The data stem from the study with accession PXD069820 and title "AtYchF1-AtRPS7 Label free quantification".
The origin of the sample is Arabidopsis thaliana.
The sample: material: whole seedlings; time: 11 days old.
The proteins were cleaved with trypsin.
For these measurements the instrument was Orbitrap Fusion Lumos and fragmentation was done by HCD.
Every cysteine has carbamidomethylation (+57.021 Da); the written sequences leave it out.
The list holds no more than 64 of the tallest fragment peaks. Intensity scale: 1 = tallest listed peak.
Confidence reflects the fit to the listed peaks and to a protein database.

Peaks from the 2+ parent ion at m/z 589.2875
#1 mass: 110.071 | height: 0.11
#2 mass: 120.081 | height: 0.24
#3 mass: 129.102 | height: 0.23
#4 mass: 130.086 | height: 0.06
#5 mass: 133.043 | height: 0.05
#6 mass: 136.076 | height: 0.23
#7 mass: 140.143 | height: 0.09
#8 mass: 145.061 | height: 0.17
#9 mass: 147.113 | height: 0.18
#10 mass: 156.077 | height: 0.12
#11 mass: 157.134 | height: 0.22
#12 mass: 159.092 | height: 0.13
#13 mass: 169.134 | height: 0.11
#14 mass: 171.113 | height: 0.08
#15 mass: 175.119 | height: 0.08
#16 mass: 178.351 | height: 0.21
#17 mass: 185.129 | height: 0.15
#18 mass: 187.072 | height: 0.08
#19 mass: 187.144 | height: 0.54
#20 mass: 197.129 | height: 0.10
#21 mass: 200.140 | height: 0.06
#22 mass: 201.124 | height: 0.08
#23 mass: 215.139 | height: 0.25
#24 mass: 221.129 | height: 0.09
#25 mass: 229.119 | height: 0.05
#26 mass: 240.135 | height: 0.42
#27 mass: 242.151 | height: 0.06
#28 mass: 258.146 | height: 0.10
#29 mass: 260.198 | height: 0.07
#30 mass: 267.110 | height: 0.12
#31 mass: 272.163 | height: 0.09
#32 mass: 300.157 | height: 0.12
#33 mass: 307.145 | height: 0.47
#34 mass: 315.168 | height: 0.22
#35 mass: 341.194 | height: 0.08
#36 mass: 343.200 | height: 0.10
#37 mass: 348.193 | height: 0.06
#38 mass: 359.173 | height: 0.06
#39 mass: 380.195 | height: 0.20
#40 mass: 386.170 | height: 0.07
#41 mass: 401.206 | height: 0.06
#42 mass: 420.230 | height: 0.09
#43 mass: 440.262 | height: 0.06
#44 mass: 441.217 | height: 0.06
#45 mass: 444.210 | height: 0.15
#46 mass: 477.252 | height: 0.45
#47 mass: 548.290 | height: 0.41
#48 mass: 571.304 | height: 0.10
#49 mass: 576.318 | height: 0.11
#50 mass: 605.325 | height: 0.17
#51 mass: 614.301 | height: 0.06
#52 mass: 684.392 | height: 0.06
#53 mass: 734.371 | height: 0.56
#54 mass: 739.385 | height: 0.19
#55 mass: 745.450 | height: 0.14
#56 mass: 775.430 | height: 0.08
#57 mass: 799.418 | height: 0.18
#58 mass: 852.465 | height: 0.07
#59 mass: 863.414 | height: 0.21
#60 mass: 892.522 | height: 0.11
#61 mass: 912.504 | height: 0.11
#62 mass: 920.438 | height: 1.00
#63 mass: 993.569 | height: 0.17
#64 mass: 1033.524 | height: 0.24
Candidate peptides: {"[Carbamyl]-TLGEWAGLCK": "probable, 90%"}
Modifications: carbamylation on the N-terminus | Elemental formula: C51H80N14O16S | Theoretical neutral mass: 1176.5597 Da | Precursor error: +0.6 ppm | Explained intensity: 51% | Bonds covered: 9 of 9 | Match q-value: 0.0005 | Order not fixed by the main ion series: none
Peak identities:
#1 mass: 110.071 | height: 0.11 | annotation: n/a
#2 mass: 120.081 | height: 0.24 | annotation: n/a
#3 mass: 129.102 | height: 0.23 | annotation: y1-18
#4 mass: 130.086 | height: 0.06 | annotation: y1-17
#5 mass: 133.043 | height: 0.05 | annotation: C(cam) immonium
#6 mass: 136.076 | height: 0.23 | annotation: n/a
#7 mass: 140.143 | height: 0.09 | annotation: n/a
#8 mass: 145.061 | height: 0.17 | annotation: b1
#9 mass: 147.113 | height: 0.18 | annotation: y1
#10 mass: 156.077 | height: 0.12 | annotation: n/a
#11 mass: 157.134 | height: 0.22 | annotation: n/a
#12 mass: 159.092 | height: 0.13 | annotation: W immonium
#13 mass: 169.134 | height: 0.11 | annotation: n/a
#14 mass: 171.113 | height: 0.08 | annotation: LG internal
#15 mass: 175.119 | height: 0.08 | annotation: n/a
#16 mass: 178.351 | height: 0.21 | annotation: n/a
#17 mass: 185.129 | height: 0.15 | annotation: n/a
#18 mass: 187.072 | height: 0.08 | annotation: GE internal
#19 mass: 187.144 | height: 0.54 | annotation: n/a
#20 mass: 197.129 | height: 0.10 | annotation: n/a
#21 mass: 200.140 | height: 0.06 | annotation: n/a
#22 mass: 201.124 | height: 0.08 | annotation: n/a
#23 mass: 215.139 | height: 0.25 | annotation: n/a
#24 mass: 221.129 | height: 0.09 | annotation: n/a
#25 mass: 229.119 | height: 0.05 | annotation: n/a
#26 mass: 240.135 | height: 0.42 | annotation: b2-18
#27 mass: 242.151 | height: 0.06 | annotation: AGL internal
#28 mass: 258.146 | height: 0.10 | annotation: b2
#29 mass: 260.198 | height: 0.07 | annotation: n/a
#30 mass: 267.110 | height: 0.12 | annotation: n/a
#31 mass: 272.163 | height: 0.09 | annotation: n/a
#32 mass: 300.157 | height: 0.12 | annotation: LGE internal
#33 mass: 307.145 | height: 0.47 | annotation: y2
#34 mass: 315.168 | height: 0.22 | annotation: b3
#35 mass: 341.194 | height: 0.08 | annotation: n/a
#36 mass: 343.200 | height: 0.10 | annotation: n/a
#37 mass: 348.193 | height: 0.06 | annotation: n/a
#38 mass: 359.173 | height: 0.06 | annotation: y6-17^2
#39 mass: 380.195 | height: 0.20 | annotation: n/a
#40 mass: 386.170 | height: 0.07 | annotation: n/a
#41 mass: 401.206 | height: 0.06 | annotation: n/a
#42 mass: 420.230 | height: 0.09 | annotation: y3
#43 mass: 440.262 | height: 0.06 | annotation: n/a
#44 mass: 441.217 | height: 0.06 | annotation: n/a
#45 mass: 444.210 | height: 0.15 | annotation: b4
#46 mass: 477.252 | height: 0.45 | annotation: y4
#47 mass: 548.290 | height: 0.41 | annotation: y5
#48 mass: 571.304 | height: 0.10 | annotation: n/a
#49 mass: 576.318 | height: 0.11 | annotation: n/a
#50 mass: 605.325 | height: 0.17 | annotation: n/a
#51 mass: 614.301 | height: 0.06 | annotation: n/a
#52 mass: 684.392 | height: 0.06 | annotation: n/a
#53 mass: 734.371 | height: 0.56 | annotation: y6
#54 mass: 739.385 | height: 0.19 | annotation: n/a
#55 mass: 745.450 | height: 0.14 | annotation: n/a
#56 mass: 775.430 | height: 0.08 | annotation: n/a
#57 mass: 799.418 | height: 0.18 | annotation: n/a
#58 mass: 852.465 | height: 0.07 | annotation: n/a
#59 mass: 863.414 | height: 0.21 | annotation: y7
#60 mass: 892.522 | height: 0.11 | annotation: n/a
#61 mass: 912.504 | height: 0.11 | annotation: n/a
#62 mass: 920.438 | height: 1.00 | annotation: y8
#63 mass: 993.569 | height: 0.17 | annotation: n/a
#64 mass: 1033.524 | height: 0.24 | annotation: y9